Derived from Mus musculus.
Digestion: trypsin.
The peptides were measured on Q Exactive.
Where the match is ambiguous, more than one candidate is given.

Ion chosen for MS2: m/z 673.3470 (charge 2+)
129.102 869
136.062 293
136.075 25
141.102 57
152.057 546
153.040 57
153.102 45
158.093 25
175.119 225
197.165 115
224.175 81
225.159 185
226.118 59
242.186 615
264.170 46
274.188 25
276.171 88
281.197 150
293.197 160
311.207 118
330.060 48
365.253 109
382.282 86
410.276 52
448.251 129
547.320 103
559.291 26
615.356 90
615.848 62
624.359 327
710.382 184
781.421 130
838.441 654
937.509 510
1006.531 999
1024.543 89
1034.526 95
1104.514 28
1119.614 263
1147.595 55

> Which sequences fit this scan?
#1 KLS[+79.9663]VGAYVSSVR, 0.99

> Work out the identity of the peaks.
175.119 is y1; 274.188 is y2; 448.251 is y4; 547.320 is y5; 710.382 is y6; 781.421 is y7; 838.441 is y8; 937.509 is y9; 1104.514 is y10; 242.186 is b2; 158.093 is y1-NH3; 1006.531 is y10-H3PO4; 1119.614 is y11-H3PO4; 224.175 is b2-H2O; 225.159 is b2-NH3; 311.207 is b3-H3PO4; 410.276 is b4-H3PO4; 624.359 is p-H3PO4++; 136.075 is immonium Y

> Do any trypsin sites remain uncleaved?
Missed cleavages: 1; C-terminal to K1.